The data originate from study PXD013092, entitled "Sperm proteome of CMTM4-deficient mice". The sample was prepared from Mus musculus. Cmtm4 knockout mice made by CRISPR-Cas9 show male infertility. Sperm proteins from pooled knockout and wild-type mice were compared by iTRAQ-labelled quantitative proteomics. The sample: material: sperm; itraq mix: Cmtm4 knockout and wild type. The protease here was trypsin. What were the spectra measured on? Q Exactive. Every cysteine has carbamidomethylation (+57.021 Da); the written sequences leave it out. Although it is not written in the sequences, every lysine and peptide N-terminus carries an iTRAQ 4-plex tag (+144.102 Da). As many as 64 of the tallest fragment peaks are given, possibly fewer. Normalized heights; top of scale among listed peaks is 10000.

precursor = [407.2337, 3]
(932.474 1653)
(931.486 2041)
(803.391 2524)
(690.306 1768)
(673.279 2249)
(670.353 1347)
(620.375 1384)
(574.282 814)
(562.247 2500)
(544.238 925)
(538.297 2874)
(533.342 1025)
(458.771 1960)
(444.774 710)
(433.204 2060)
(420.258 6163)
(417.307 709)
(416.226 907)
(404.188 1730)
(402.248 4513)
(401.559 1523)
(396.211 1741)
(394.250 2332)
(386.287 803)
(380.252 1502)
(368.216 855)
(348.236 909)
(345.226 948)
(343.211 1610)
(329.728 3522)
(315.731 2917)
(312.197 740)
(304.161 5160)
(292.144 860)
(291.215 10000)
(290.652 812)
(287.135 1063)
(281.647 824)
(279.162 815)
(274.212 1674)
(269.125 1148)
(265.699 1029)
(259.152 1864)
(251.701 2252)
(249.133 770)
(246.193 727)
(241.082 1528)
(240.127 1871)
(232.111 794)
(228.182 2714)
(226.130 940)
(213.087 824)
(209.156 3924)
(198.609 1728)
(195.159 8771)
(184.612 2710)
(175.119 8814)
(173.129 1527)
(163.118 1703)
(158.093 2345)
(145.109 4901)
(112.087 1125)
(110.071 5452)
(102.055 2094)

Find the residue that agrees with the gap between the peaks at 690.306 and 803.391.
The residue mass of leucine or isoleucine (L/I) is 113.084, which matches the gap of 113.085.

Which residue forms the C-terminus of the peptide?
That is arginine (R).

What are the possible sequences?
KLQEEER - confident, 99%

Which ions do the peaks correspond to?
y1: 175.119
y2: 304.161
whole tag: 145.109
b1++: 209.156
b3++: 329.728
y6: 803.391
y4: 562.247
y1-NH3: 158.093
b4++: 394.250
y5-NH3: 673.279
imm(E): 102.055
y3: 433.204
b5++: 458.771
y5: 690.306
precursor-NH3+++: 401.559
imm(R-NH3): 112.087
y2-NH3: 287.135
b2++: 265.699
y4-H2O: 544.238
b1: 417.307

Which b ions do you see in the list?
b1, b2, b3, b4 and b5.

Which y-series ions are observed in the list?
y1, y2, y3, y4, y5 and y6.